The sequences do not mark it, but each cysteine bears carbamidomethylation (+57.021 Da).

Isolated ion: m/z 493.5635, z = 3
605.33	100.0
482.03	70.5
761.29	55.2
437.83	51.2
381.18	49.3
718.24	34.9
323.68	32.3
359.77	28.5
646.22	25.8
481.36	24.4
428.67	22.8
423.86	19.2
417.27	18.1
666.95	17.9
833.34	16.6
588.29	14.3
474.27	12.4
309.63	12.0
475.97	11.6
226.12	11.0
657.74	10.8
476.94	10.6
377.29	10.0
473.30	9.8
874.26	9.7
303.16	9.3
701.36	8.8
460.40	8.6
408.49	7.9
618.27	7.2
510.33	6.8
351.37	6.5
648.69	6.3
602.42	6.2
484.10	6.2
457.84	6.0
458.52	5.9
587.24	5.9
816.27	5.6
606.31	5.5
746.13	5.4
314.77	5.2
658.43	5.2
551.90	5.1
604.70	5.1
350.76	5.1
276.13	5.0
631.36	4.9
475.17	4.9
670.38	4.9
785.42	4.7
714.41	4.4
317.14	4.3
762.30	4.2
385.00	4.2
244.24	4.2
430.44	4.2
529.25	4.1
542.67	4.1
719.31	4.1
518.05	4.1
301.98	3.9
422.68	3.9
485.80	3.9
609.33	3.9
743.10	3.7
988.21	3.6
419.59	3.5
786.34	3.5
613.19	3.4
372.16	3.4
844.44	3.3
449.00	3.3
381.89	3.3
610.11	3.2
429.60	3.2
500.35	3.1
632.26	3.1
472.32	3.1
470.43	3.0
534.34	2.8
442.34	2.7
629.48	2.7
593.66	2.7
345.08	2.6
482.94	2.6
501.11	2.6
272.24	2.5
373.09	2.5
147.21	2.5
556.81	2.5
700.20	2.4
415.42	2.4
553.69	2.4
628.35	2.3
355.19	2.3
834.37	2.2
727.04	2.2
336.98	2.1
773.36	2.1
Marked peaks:
- y1+ +K, 147.21
- y2+ +E, 276.13
- y3+ +T, 377.29
- y5+ +NN, 605.33
- y5++, 303.16
- y6+ +L, 718.24
- y6++, 359.77
- y7+ +D, 833.34
- y7++, 417.27
- b4+, 460.40
- b5+ +W, 646.22
- b5++, 323.68
- b6+ +D, 761.29
- b6++, 381.18
- b7+ +L, 874.26
- b7++, 437.83
- b11++, 666.95
- y4-H2O+, 473.30
- y4-NH3+, 474.27
- y5-NH3+, 588.29
- y6-NH3+, 701.36
- b2-H2O+, 226.12
- b7-H2O++, 428.67
- b11-H2O++, 657.74
- a3+, 345.08
- y4-NH3+ isotope, 475.17
- y5+ isotope, 606.31
- y6+ isotope, 719.31
- b6+ isotope, 762.30
- y7+ isotope, 834.37
Call: DKESWDLNNTEK
Estimated probability: 99%
Elemental formula: C62H95N17O25 | Calculated monoisotopic mass: 1477.6685 Da | Mass error: +0.1 ppm | Observed mass: 1477.669 Da

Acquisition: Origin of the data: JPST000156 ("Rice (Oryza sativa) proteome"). Species sampled: Oryza sativa. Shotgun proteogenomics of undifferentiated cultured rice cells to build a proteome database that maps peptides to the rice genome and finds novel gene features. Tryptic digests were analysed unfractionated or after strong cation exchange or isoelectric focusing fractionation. Recorded for this sample: material: undifferentiated cultured cells; extract: tryptic digest; fraction: SCX fraction 2. Digestion was done with trypsin. What were the spectra measured on? LTQ Orbitrap. The fragment scans are low resolution (about ±0.5 m/z).